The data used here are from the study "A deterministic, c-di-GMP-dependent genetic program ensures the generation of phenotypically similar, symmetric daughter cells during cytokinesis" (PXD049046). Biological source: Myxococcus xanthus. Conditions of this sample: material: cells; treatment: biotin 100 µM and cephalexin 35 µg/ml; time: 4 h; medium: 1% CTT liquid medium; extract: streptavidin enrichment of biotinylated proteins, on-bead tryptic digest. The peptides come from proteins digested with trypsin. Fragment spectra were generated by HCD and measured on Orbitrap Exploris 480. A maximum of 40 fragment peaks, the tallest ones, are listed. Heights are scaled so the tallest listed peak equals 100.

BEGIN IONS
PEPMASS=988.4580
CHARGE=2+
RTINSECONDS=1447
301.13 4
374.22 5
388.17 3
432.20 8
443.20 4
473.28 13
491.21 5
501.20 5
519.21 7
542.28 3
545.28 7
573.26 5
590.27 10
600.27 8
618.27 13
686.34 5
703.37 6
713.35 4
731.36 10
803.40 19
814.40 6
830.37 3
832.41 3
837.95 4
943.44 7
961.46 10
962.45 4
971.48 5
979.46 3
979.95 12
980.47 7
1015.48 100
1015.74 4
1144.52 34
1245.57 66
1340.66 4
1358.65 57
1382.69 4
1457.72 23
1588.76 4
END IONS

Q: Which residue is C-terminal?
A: Residue: arginine (R).

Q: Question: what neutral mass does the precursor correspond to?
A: The calculation (m/z − 1.00728) × 2 returns 1974.901 Da.

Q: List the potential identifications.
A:
1. WGGSMVLTEPDAGSDVGAAR, 0.99

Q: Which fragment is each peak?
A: 301.13 -> b3+, 374.22 -> y4+, 388.17 -> b4+, 473.28 -> y5+, 491.21 -> a5+, 501.20 -> b5-H2O+, 519.21 -> b5+, 590.27 -> a6+, 600.27 -> b6-H2O+, 618.27 -> b6+, 713.35 -> b7-H2O+, 731.36 -> b7+, 803.40 -> y9+, 814.40 -> b8-H2O+, 832.41 -> b8+, 943.44 -> b9-H2O+, 961.46 -> b9+, 979.46 -> p-H2O++, 979.95 -> p-NH3++, 1015.48 -> y11+, 1144.52 -> y12+, 1245.57 -> y13+, 1340.66 -> y14-H2O+, 1358.65 -> y14+, 1457.72 -> y15+, 1588.76 -> y16+

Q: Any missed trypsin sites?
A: Missed cleavages: none.